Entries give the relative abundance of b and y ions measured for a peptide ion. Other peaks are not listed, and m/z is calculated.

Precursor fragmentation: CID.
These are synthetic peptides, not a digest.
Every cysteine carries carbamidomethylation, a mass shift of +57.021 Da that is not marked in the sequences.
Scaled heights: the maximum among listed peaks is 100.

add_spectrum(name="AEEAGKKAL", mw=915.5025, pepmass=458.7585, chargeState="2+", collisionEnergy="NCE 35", data=[(132.10,5,"y1"),(201.09,62,"b2"),(203.14,21,"y2"),(230.17,4,"y4^2"),(258.68,5,"y5^2"),(293.65,2,"b6^2"),(330.13,27,"b3"),(331.23,18,"y3"),(358.72,100,"y7^2"),(393.21,49,"b8^2"),(401.17,15,"b4"),(423.24,38,"y8^2"),(459.33,4,"y4"),(516.35,65,"y5"),(586.28,18,"b6"),(587.39,43,"y6"),(714.38,35,"b7"),(716.43,55,"y7"),(785.42,11,"b8")])

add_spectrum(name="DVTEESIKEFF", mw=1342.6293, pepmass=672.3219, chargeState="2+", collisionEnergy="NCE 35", data=[(215.10,2,"b2"),(313.15,16,"y2"),(316.15,2,"b3"),(442.20,5,"y3"),(445.19,2,"b4"),(514.75,3,"y8^2"),(516.25,16,"b9^2"),(565.27,16,"y9^2"),(570.29,28,"y4"),(574.24,12,"b5"),(589.78,100,"b10^2"),(614.81,2,"y10^2"),(661.27,8,"b6"),(683.38,6,"y5"),(770.41,12,"y6"),(774.35,13,"b7"),(899.45,9,"y7"),(902.45,5,"b8"),(1028.49,5,"y8"),(1031.49,49,"b9"),(1129.54,9,"y9"),(1178.56,45,"b10")])

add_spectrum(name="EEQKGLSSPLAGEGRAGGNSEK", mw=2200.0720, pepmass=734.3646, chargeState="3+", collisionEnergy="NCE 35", data=[(239.12,2,"y4^2"),(258.13,1,"b4^2"),(387.15,1,"b3"),(438.22,7,"y9^2"),(531.25,2,"y11^2"),(566.77,4,"y12^2"),(591.27,1,"y6"),(623.31,1,"y13^2"),(662.31,3,"y7"),(663.83,2,"b13^2"),(671.84,17,"y14^2"),(685.35,7,"b6"),(715.36,14,"y15^2"),(758.87,32,"y16^2"),(815.41,15,"y17^2"),(843.92,100,"y18^2"),(875.43,3,"y9"),(907.97,19,"y19^2"),(963.47,4,"b20^2"),(972.00,2,"y20^2"),(1004.48,1,"y10"),(1027.99,8,"b21^2"),(1061.50,4,"y11"),(1132.53,2,"y12"),(1342.67,1,"y14")])

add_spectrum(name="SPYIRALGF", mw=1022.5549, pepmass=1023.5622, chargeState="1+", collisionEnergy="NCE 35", data=[(348.16,17,"b3"),(461.24,13,"b4"),(563.33,19,"y5"),(617.34,100,"b5"),(676.41,25,"y6"),(688.38,26,"b6"),(801.46,27,"b7"),(839.48,62,"y7"),(858.48,99,"b8"),(936.53,15,"y8")])

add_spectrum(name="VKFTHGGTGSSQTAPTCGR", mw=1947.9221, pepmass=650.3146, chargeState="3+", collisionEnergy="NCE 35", data=[(228.17,2,"b2"),(295.64,10,"y5^2"),(331.16,2,"y6^2"),(381.68,5,"y7^2"),(392.17,2,"y3"),(445.71,2,"y8^2"),(486.75,7,"b10^2"),(493.22,4,"y4"),(530.26,5,"b11^2"),(532.74,1,"y10^2"),(590.27,100,"y5"),(594.29,27,"b12^2"),(611.78,2,"y12^2"),(613.35,9,"b5"),(640.29,3,"y13^2"),(644.82,12,"b13^2"),(661.31,24,"y6"),(668.80,2,"y14^2"),(670.37,1,"b6"),(680.34,90,"b14^2"),(727.39,4,"b7"),(728.86,3,"b15^2"),(737.33,4,"y15^2"),(762.36,22,"y7"),(779.39,1,"b16^2"),(859.40,2,"b17^2"),(861.39,12,"y17^2"),(885.46,1,"b9"),(890.41,3,"y8"),(972.49,17,"b10"),(1059.52,2,"b11"),(1187.58,1,"b12"),(1359.67,2,"b14")])

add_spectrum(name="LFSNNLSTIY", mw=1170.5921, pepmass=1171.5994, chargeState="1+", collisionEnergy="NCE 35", data=[(462.23,2,"b4"),(483.24,2,"y4"),(576.28,14,"b5"),(596.33,1,"y5"),(689.36,21,"b6"),(710.37,3,"y6"),(776.39,10,"b7"),(824.41,18,"y7"),(877.44,22,"b8"),(911.45,6,"y8"),(990.53,100,"b9")])

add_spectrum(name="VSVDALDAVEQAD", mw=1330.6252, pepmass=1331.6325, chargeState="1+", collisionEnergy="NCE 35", data=[(585.32,4,"b6"),(700.35,2,"b7"),(747.32,2,"y7"),(771.39,7,"b8"),(860.40,1,"y8"),(870.46,10,"b9"),(999.50,7,"b10"),(1127.56,20,"b11"),(1145.53,2,"y11"),(1198.59,100,"b12")])

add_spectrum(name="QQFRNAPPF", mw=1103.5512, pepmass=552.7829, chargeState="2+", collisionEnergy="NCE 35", data=[(166.09,18,"y1"),(257.12,3,"b2"),(263.14,38,"y2"),(280.65,3,"b4^2"),(351.19,3,"y6^2"),(360.19,91,"y3"),(373.19,3,"b6^2"),(404.19,3,"b3"),(421.72,18,"b7^2"),(424.72,9,"y7^2"),(431.23,6,"y4"),(470.24,100,"b8^2"),(488.75,12,"y8^2"),(545.27,6,"y5"),(701.37,3,"y6"),(745.37,32,"b6"),(842.43,12,"b7"),(848.44,6,"y7"),(939.48,26,"b8")])

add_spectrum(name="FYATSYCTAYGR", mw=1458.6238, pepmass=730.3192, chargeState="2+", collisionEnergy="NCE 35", data=[(232.14,7,"y2"),(311.14,31,"b2"),(382.18,20,"b3"),(395.20,17,"y3"),(445.69,1,"y7^2"),(466.24,13,"y4"),(483.22,16,"b4"),(489.21,4,"y8^2"),(539.73,13,"y9^2"),(567.29,22,"y5"),(570.26,14,"b5"),(575.25,42,"y10^2"),(656.78,12,"y11^2"),(890.38,100,"y7"),(893.35,4,"b7"),(977.41,69,"y8"),(994.40,3,"b8"),(1065.43,10,"b9"),(1078.46,72,"y9"),(1149.50,79,"y10"),(1228.50,9,"b10"),(1285.52,2,"b11"),(1312.56,3,"y11")])

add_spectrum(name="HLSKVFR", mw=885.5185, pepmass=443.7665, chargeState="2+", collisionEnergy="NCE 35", data=[(175.12,9,"y1"),(251.15,52,"b2"),(322.19,7,"y2"),(338.18,3,"b3"),(356.71,4,"b6^2"),(375.24,15,"y6^2"),(421.26,28,"y3"),(549.35,8,"y4"),(565.35,2,"b5"),(636.38,100,"y5"),(712.41,4,"b6"),(749.47,23,"y6")])